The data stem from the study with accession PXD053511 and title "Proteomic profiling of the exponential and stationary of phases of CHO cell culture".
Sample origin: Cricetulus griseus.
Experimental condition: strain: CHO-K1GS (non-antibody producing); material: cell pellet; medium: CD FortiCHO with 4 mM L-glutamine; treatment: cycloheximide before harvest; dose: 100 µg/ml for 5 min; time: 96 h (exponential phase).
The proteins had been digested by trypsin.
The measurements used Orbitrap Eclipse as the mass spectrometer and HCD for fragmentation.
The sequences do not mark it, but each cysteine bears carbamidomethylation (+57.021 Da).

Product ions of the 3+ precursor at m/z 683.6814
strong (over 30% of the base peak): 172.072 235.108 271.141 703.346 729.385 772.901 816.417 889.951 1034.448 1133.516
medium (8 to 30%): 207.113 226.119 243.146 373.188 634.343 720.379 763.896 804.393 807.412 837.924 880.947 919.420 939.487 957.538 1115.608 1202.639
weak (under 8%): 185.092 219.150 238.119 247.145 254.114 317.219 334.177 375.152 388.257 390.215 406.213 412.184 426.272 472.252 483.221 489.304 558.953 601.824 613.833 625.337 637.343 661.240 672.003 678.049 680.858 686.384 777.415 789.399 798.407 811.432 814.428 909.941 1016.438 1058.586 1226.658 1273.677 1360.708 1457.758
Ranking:
- GNVFSSPSASGTPNKETAGLK - 0.99
Chemical formula: C87H141N25O32
Theoretical neutral mass: 2048.0174 Da
Matched intensity: 71%
Measured neutral mass: 2048.022 Da
Assignments: 317.219: y(3); 388.257: y(4); 489.304: y(5); 957.538: y(9); 1058.586: y(10); 1115.608: y(11); 1202.639: y(12); 601.824: y(12)++; 1273.677: y(13); 637.343: y(13)++; 1360.708: y(14); 680.858: y(14)++; 1457.758: y(15); 729.385: y(15)++; 772.901: y(16)++; 816.417: y(17)++; 889.951: y(18)++; 939.487: y(19)++; 172.072: b(2); 271.141: b(3); 720.379: y(15)-H2O++; 763.896: y(16)-H2O++; 807.412: y(17)-H2O++; 880.947: y(18)-H2O++; 254.114: b(3)-NH3; 243.146: a(3); 185.092: int SP; 207.113: int FS-CO; 219.150: int VF-CO; 235.108: int FS; 247.145: int VF; 334.177: int VFS